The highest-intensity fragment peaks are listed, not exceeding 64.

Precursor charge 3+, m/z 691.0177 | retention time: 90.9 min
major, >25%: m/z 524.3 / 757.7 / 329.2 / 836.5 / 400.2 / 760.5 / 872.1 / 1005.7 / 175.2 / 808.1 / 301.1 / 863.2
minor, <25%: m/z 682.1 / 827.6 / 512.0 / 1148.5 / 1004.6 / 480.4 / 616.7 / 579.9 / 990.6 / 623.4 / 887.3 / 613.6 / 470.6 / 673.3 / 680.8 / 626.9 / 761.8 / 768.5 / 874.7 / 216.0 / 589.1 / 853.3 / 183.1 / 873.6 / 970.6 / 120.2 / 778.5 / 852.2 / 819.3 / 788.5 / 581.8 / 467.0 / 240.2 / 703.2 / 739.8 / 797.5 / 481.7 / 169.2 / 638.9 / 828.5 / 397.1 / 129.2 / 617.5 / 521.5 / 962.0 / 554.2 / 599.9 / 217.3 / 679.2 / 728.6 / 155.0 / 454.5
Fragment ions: 175.2 -> y1, 524.3 -> y4, 623.4 -> y5, 760.5 -> y6, 873.6 -> y7, 1004.6 -> y8, 757.7 -> y13++, 808.1 -> y14++, 836.5 -> y15++, 872.1 -> y16++, 216.0 -> b2, 329.2 -> b3, 400.2 -> b4, 768.5 -> b8, 599.9 -> b12++
Call: [Carbamyl]-GDLAGTPLADLMLHVPHDR
ID confidence: 85%
Calculated monoisotopic mass: 2070.0317 Da
Precursor mass error: -0.2 ppm
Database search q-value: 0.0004
Observed mass: 2070.031 Da
Order not fixed by the main ion series: G1-D2, P7-L8, A9-L11, P16-D18

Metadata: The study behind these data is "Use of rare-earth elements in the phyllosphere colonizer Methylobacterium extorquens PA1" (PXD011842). This one is from Methylorubrum extorquens PA1. Sample details: strain: PA1; material: bacterial cells. Proteolysis: trypsin. Note that the data were acquired on Orbitrap Fusion with HCD fragmentation. The fragment scans are low resolution (about ±0.5 m/z).